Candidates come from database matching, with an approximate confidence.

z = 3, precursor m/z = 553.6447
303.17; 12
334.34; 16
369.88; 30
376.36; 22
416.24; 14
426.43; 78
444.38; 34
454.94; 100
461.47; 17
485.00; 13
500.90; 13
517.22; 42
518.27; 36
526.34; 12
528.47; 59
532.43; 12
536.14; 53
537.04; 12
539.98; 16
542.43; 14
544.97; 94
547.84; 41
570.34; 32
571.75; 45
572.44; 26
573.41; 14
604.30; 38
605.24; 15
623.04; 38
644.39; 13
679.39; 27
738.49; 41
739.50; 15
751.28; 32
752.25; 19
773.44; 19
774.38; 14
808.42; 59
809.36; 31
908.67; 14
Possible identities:
#1 (+229.16)-AVGIPALGFSPMNR: very strong
Monoisotopic mass: 1657.9177 Da | Precursor error: -3.3 ppm | Cleavages seen: 7 of 13 | Observed mass: 1657.912 Da
Marked peaks:
- b5++, 334.34
- y6++, 376.36
- b7++, 426.43
- b8++, 454.94
- y8++, 461.47
- y4, 517.22
- b9++, 528.47
- p-H2O+++, 547.84
- b4, 570.34
- b10++, 571.75
- y5, 604.30
- y5 M+1, 605.24
- b6, 738.49
- b6 M+1, 739.50
- y6, 751.28
- y6 M+1, 752.25
- y7, 808.42
- y7 M+1, 809.36
- b8, 908.67

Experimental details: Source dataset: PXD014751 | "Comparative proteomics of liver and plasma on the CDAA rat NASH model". Sample species: Rattus norvegicus. Digestion protease: trypsin. Fragmentation: CID; instrument: Orbitrap Fusion Lumos. Low-resolution MS/MS; allow 0.5 m/z on fragment masses.